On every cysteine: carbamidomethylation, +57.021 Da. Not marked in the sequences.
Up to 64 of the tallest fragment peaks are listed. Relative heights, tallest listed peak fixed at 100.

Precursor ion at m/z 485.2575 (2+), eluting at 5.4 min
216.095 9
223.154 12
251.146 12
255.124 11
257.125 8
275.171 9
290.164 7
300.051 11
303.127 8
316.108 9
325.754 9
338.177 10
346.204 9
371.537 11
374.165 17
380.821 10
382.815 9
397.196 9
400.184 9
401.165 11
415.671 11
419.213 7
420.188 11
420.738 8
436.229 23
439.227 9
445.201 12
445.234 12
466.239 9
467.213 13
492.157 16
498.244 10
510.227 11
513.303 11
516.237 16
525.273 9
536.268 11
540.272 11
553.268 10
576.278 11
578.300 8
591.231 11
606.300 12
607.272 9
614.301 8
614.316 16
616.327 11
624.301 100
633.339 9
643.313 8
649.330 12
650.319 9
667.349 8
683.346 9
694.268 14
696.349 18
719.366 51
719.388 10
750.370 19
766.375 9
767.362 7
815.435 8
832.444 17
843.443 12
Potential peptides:
1. HLSTNAAAGK 99%
Formula: C40H68N14O14 | Observed mass: 968.500 Da | Stretches of unproven order: G9-K10
Peak identities:
216.095 9 ?
223.154 12 a2+
251.146 12 b2+
255.124 11 ?
257.125 8 ?
275.171 9 y3+
290.164 7 ?
300.051 11 ?
303.127 8 int(STN)
316.108 9 ?
325.754 9 ?
338.177 10 b3+
346.204 9 y4+
371.537 11 ?
374.165 17 int(STNA)
380.821 10 ?
382.815 9 ?
397.196 9 ?
400.184 9 ?
401.165 11 ?
415.671 11 ?
419.213 7 ?
420.188 11 ?
420.738 8 ?
436.229 23 ?
439.227 9 b4+
445.201 12 ?
445.234 12 ?
466.239 9 ?
467.213 13 ?
492.157 16 ?
498.244 10 ?
510.227 11 ?
513.303 11 ?
516.237 16 ?
525.273 9 a5+
536.268 11 ?
540.272 11 ?
553.268 10 b5+
576.278 11 ?
578.300 8 ?
591.231 11 ?
606.300 12 b6-H2O+
607.272 9 b6-NH3+
614.301 8 ?
614.316 16 y7-H2O+
616.327 11 ?
624.301 100 b6+
633.339 9 ?
643.313 8 ?
649.330 12 ?
650.319 9 ?
667.349 8 ?
683.346 9 ?
694.268 14 ?
696.349 18 ?
719.366 51 y8+
719.388 10 ?
750.370 19 ?
766.375 9 b8+
767.362 7 ?
815.435 8 ?
832.444 17 y9+
843.443 12 ?

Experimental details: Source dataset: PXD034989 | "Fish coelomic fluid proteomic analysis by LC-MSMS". Protease for the digest: trypsin. Source instrument: timsTOF Pro.